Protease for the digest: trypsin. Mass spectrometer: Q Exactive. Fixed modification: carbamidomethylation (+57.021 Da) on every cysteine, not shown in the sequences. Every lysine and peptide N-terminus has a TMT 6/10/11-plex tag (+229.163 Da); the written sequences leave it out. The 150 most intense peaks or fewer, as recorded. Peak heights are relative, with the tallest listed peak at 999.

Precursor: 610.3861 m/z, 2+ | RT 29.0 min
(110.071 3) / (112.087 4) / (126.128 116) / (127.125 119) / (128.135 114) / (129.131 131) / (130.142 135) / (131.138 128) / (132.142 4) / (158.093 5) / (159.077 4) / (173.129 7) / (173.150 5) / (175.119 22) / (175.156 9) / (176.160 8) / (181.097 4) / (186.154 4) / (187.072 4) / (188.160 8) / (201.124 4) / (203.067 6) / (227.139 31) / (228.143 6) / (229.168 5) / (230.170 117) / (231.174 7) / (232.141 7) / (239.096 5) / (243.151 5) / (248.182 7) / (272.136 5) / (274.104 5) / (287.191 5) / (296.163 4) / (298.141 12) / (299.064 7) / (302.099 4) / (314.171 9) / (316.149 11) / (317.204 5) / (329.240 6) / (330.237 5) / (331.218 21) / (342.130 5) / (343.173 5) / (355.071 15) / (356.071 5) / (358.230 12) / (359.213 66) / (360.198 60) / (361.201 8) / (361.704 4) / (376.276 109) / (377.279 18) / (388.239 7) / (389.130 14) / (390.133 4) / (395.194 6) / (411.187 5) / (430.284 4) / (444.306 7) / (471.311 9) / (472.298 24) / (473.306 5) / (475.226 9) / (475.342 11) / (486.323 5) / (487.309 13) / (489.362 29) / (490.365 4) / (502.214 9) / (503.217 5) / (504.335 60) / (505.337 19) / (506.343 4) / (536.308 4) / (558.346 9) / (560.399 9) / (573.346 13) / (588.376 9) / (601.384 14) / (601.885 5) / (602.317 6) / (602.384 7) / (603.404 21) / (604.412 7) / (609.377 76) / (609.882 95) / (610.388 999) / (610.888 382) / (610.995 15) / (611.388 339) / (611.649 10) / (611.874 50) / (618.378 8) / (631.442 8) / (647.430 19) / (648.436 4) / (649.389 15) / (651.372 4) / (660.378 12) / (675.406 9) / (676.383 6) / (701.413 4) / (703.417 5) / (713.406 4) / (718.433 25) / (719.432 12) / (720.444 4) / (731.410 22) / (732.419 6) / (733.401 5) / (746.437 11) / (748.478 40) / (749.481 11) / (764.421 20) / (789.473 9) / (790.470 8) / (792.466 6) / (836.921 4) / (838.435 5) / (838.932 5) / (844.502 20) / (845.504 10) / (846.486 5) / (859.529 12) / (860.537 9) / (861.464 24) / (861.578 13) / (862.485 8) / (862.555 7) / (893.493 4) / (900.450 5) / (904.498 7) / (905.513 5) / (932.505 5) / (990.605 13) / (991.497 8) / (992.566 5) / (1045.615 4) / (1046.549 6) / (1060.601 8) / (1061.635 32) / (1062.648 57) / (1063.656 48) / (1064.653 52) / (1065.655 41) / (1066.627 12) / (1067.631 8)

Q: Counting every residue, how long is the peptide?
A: The peptide is 7 residues long.

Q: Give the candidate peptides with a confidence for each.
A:
#1 EITSAIK (99%)

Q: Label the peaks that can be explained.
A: reporter at 126.128; reporter at 127.125; reporter at 128.135; reporter at 129.131; reporter at 130.142; reporter at 131.138; reporter+i at 132.142; tag ion at 230.170; tag ion+i at 231.174; a1 at 331.218; b1 at 359.213; y1 at 376.276; y1+i at 377.279; a2 at 444.306; b2 at 472.298; y2 at 489.362; y2+i at 490.365; y3 at 560.399; b3 at 573.346; precursor-H2O²⁺ at 601.384; precursor-H2O²⁺+i at 601.885; precursor-H2O²⁺+2i at 602.384; precursor²⁺ at 610.388; precursor²⁺+i at 610.888; precursor²⁺+2i at 611.388; y4 at 647.430; y4+i at 648.436; b4 at 660.378; a5 at 703.417; b5-H2O at 713.406; b5 at 731.410; b5+i at 732.419; y5 at 748.478; y5+i at 749.481; b6 at 844.502; b6+i at 845.504

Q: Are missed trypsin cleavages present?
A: Zero.

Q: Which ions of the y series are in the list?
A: y1, y2, y3, y4 and y5.